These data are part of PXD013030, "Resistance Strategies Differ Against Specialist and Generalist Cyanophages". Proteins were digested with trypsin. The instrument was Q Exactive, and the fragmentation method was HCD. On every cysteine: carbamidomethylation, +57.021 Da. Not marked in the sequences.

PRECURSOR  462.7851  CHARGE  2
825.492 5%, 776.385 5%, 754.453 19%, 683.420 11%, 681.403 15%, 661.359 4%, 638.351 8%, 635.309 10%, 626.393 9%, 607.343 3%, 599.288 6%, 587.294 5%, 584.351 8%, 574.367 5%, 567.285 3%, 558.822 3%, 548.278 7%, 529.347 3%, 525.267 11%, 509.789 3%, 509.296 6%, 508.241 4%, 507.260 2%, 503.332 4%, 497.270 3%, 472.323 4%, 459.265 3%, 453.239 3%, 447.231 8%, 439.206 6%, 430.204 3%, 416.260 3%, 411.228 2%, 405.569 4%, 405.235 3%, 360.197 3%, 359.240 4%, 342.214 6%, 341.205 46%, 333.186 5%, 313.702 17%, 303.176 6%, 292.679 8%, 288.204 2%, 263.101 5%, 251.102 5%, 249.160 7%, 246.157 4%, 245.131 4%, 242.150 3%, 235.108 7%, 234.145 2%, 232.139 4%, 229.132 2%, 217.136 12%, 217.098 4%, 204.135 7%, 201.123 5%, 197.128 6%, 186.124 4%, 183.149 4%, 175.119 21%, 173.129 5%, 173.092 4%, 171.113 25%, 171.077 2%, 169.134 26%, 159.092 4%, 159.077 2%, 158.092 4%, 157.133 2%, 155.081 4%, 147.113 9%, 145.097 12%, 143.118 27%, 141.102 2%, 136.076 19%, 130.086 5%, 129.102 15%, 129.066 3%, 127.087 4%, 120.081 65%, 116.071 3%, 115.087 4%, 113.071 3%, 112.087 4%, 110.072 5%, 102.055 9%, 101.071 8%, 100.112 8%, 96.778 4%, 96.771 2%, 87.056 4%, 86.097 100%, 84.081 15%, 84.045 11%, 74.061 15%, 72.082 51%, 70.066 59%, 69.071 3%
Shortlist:
  VAAGPGLLAR (0.99)
Mods: none; Formula: C41H73N13O11; Calculated mass: 923.5553 Da; Error: +0.4 ppm; Share of listed intensity explained: 40%; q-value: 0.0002; Precursor neutral mass: 923.556 Da; Order taken from the database: none
Peak annotations: 175.119 -> y1 | 246.157 -> y2 | 359.240 -> y3 | 472.323 -> y4 | 529.347 -> y5 | 626.393 -> y6 | 313.702 -> y6^2 | 683.420 -> y7 | 342.214 -> y7^2 | 754.453 -> y8 | 825.492 -> y9 | 171.113 -> b2 | 242.150 -> b3 | 158.092 -> y1-17 | 229.132 -> y2-17 | 143.118 -> a2 | 70.066 -> imm(P) | 72.082 -> imm(V) | 86.097 -> imm(L/I) | 112.087 -> imm(R-17)